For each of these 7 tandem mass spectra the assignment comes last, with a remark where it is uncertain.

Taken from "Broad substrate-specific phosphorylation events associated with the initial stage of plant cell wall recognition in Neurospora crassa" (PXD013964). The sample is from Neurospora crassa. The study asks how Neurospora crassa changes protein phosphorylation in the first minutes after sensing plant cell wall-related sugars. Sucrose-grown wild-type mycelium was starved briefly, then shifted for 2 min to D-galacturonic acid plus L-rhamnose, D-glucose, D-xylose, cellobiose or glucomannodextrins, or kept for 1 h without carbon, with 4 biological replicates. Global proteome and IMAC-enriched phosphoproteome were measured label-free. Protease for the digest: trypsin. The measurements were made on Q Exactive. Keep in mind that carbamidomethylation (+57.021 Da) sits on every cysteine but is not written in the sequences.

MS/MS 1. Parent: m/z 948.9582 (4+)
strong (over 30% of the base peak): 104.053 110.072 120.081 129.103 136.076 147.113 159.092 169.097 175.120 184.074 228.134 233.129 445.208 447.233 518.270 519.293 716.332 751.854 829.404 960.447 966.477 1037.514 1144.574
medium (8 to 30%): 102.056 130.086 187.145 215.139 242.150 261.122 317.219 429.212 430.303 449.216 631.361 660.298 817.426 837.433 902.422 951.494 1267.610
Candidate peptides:
1. KQGDGETIMLAPYPAFESQLEFATEAEDYELGLK picked at isotope +2, probability 85%
Modified residues: none | Theoretical neutral mass: 3789.7971 Da | Taxon: Neurospora crassa
Peaks accounted for:
102.056	Imm-E
104.053	Imm-M
120.081	b2-H2O++
129.103	y1-H2O
130.086	y1-NH3
136.076	Imm-Y
147.113	y1
169.097	AP internal
187.145	TI-CO internal
215.139	TI internal
233.129	PY-CO internal
242.150	QL internal
261.122	PY internal
317.219	y3
429.212	b4
430.303	y4
445.208	PAFE internal
660.298	PAFESQ internal
716.332	b7
829.404	b8
837.433	y7
960.447	b9
966.477	y8
1037.514	y9
1144.574	b11
1267.610	y11

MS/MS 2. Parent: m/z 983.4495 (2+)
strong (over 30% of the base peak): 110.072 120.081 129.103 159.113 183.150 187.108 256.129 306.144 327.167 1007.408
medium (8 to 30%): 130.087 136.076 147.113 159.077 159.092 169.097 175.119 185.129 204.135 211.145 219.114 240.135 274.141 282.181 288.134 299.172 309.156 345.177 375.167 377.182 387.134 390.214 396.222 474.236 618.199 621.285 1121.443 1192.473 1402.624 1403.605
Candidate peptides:
1. SVSAFAPIANPCECAWGK picked at isotope +1, probability 99%
Modified residues: only the fixed ones | Theoretical neutral mass: 1963.8921 Da | Taxon: Neurospora crassa
Peaks accounted for:
120.081	Imm-F
129.103	y1-H2O
130.087	y1-NH3
147.113	y1
159.077	SA internal
159.092	Imm-W
159.113	a2
169.097	b2-H2O
183.150	PI-CO internal
185.129	IA internal
187.108	b2
204.135	y2
211.145	PI internal
219.114	AF internal
256.129	b3-H2O
274.141	b3
282.181	API internal
288.134	SAF-H2O internal
299.172	IAN internal
306.144	SAF internal
327.167	b4-H2O
345.177	b4
377.182	SAFA internal
387.134	PCE internal
390.214	y3
396.222	PIAN internal
474.236	b5-H2O
618.199	PCECA internal
621.285	y5
1007.408	y8
1121.443	y9
1402.624	y12

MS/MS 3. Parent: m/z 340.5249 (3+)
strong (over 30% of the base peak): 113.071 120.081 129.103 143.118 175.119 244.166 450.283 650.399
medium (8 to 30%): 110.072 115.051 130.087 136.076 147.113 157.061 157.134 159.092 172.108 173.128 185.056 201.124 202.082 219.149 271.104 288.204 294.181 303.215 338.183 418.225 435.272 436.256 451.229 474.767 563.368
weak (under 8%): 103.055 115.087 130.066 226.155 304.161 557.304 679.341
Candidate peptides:
1. ALRDEFVR(+14.02), probability 35%
2. ALRDE(+14.02)FVR, probability 20%
3. ALRD(+14.02)EFVR, probability 10%
These differ only in where the modification sits.
Peaks accounted for, taking the likeliest candidate:
120.081	Imm-F
157.134	a2
172.108	y1-NH3
288.204	y2
418.225	y6++
435.272	y3
474.767	y7++
679.341	y5

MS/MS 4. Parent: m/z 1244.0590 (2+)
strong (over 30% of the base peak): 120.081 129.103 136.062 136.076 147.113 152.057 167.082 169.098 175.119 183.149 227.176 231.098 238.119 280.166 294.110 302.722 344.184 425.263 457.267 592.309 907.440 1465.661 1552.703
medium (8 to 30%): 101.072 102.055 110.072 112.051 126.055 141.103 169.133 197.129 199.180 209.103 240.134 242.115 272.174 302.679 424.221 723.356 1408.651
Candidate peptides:
1. SGPLS(+79.97)PAMLSGPTTSDYFGDHIR picked at isotope +1, probability 70%
2. S(+79.97)GPLSPAMLSGPTTSDYFGDHIR picked at isotope +1, probability 20%
These differ only in where the modification sits.
Taxon: Neurospora crassa
Peaks accounted for, taking the likeliest candidate:
110.072	Imm-H
120.081	Imm-F
136.076	Imm-Y
141.103	PA-CO internal
169.098	PA internal
175.119	y1
242.115	b3
424.221	b5-H3PO4
425.263	y3
592.309	b7-H3PO4
723.356	b8-H3PO4
907.440	y7
1408.651	y12
1465.661	y13
1552.703	y14

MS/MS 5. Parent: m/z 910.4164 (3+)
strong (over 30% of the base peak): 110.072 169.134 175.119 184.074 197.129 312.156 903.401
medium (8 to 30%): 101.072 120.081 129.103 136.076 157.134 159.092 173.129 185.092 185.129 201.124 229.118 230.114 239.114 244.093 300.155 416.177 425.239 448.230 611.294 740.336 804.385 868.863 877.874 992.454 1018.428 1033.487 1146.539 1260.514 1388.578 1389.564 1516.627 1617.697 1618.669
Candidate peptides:
1. LSPVDLAFMHTQGANQDYEYSWR picked at isotope +1, probability 98%
Modified residues: none | Theoretical neutral mass: 2727.2388 Da | Taxon: Neurospora crassa
Peaks accounted for:
101.072	Imm-Q
110.072	Imm-H
120.081	Imm-F
136.076	Imm-Y
157.134	LA-CO internal
159.092	Imm-W
169.134	PV-CO internal
173.129	a2
175.119	y1
185.092	SP internal
185.129	LA internal
197.129	PV internal
201.124	b2
229.118	DL internal
230.114	TQ internal
239.114	HT internal
244.093	QD internal
300.155	DLA internal
312.156	PVD internal
416.177	FMH internal
425.239	PVDL internal
448.230	y3
611.294	y4
740.336	y5
868.863	y14-H2O++
877.874	y14++
903.401	y6
1018.428	y7
1260.514	y9
1388.578	y11
1516.627	y12
1617.697	y13

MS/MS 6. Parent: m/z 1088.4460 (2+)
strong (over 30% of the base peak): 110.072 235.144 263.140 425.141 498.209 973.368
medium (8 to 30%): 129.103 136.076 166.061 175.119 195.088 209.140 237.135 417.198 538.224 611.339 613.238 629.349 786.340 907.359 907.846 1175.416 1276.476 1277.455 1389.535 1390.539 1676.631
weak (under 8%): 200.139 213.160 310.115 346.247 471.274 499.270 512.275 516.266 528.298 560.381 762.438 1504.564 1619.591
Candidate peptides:
1. YVVHGDDITSDSSGEDCYR picked at isotope +1, probability 99%
Modified residues: only the fixed ones | Theoretical neutral mass: 2173.8858 Da | Taxon: Neurospora crassa
Peaks accounted for:
110.072	Imm-H
136.076	Imm-Y
175.119	y1
195.088	HG internal
209.140	VH-CO internal
235.144	a2
237.135	VH internal
263.140	b2
310.115	HGD internal
417.198	DITS internal
425.141	HGDD internal
471.274	a4
498.209	y3
499.270	b4
613.238	y4
786.340	b7
907.359	y16++
973.368	y8
1175.416	y10
1276.476	y11
1389.535	y12
1390.539	y12 iso1
1504.564	y13
1619.591	y14
1676.631	y15

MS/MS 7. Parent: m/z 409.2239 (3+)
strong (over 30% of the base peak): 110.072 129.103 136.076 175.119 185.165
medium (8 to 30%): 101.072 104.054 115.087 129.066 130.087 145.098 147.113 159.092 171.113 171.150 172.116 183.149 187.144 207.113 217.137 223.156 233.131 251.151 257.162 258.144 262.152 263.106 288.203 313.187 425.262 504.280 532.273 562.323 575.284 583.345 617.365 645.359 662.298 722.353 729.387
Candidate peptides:
1. IVVDASHIDQK picked at isotope +1, probability 60%
Peaks accounted for:
101.072	Imm-Q
110.072	Imm-H
129.103	y1-H2O
130.087	y1-NH3
147.113	y1
185.165	a2
257.162	y2-H2O
258.144	y2-NH3